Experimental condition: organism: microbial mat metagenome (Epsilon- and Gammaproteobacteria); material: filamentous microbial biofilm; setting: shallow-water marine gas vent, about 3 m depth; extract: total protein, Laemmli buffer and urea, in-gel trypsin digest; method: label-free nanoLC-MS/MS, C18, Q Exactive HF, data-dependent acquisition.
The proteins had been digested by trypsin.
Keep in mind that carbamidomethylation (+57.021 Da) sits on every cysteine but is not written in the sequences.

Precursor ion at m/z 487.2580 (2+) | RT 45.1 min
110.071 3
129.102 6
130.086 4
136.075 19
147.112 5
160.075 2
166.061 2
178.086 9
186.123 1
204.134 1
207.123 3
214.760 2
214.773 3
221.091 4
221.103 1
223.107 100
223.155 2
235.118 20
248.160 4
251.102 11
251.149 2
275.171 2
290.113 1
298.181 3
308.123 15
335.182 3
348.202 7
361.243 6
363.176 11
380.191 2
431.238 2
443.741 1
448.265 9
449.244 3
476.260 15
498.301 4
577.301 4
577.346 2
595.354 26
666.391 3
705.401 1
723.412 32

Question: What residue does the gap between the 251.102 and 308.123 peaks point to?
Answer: It works out to 57.021, which fits glycine (G) (residue mass 57.021).

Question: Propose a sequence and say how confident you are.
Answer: SYGAPHITK
Match confidence: 99%
Also possible: -

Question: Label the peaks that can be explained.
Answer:
mz,ion
147.112,y1
248.160,y2
361.243,y3
498.301,y4
595.354,y5
298.181,y5++
666.391,y6
723.412,y7
443.741,y8++
251.102,b2
308.123,b3
129.102,y1-H2O
130.086,y1-NH3
577.346,y5-H2O
705.401,y7-H2O
290.113,b3-H2O
223.107,a2
207.123,PH-CO internal
221.091,YG internal
223.155,HI-CO internal
235.118,PH internal
251.149,HI internal
348.202,PHI internal
363.176,GAPH internal
110.071,imm. H
136.075,imm. Y

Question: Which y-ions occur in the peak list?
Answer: y1, y2, y3, y4, y5, y6, y7 and y8.